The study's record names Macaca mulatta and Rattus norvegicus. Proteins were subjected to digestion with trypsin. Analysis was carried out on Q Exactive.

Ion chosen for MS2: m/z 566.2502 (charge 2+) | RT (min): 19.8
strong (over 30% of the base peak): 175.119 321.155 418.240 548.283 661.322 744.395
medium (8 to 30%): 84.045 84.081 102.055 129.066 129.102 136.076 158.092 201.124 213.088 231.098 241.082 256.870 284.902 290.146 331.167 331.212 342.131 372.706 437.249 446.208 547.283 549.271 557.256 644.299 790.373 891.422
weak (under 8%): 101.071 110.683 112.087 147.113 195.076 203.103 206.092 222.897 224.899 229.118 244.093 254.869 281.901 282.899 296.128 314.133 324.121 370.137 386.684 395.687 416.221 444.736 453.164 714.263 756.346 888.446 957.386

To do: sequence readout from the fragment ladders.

Precursor m/z = 566.2502, charge = 2+, neutral mass = 1130.486 Da.

With water plus a proton (19.018) as the starting point, the y ladder from the C-terminus reads:
y1 175.119: +156.101 = R
y2 290.146: +115.027 = D
y3 418.240: +128.094 = K
y4 547.283: +129.043 = E
y5 661.322: +114.039 = N
y6 790.373: +129.051 = E
y7 891.422: +101.049 = T
From: last y ion; to: whole peptide (MH+); difference: 240.07 = a gap that may be C + H (this step gives no order)

Start at 1.007 (a proton) and follow the b series from the N-terminus:
b2 241.082: +240.075 = a gap that may be C + H (this step gives no order)
b3 342.131: +101.049 = T
b(n) 714.263: +372.132 = unidentified residues
b(n) 957.386: +243.123 = a gap that may be D + K, or R + S (this step gives no order)
Last b ion to MH+ minus water: 156.10 = R

Partial sequence: <240.075>TENEKDR.

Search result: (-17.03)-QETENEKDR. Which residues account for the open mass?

240.075 Da is (-17.03)-QE, whose residues add up to 240.075.
The whole peptide comes to 1130.484 Da, against 1130.486 measured.

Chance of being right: 99%
Fragment ions:
ion	m/z
a1	84.05
imm. K-NH3	84.08
imm. Q	101.07
imm. E	102.06
imm. R-NH3	112.09
y1-NH3	158.09
y1	175.12
internal ET-CO	203.10
a2	213.09
internal ET	231.10
b2	241.08
internal EN	244.09
y2	290.15
a3	314.13
b3-H2O	324.12
y5(2+)	331.17
b3	342.13
y6-H2O(2+)	386.68
y6(2+)	395.69
y3	418.24
y7(2+)	446.21
b4-H2O	453.16
y4	547.28
y5-NH3	644.30
y5	661.32
b6	714.26
y6	790.37
y7	891.42
b8	957.39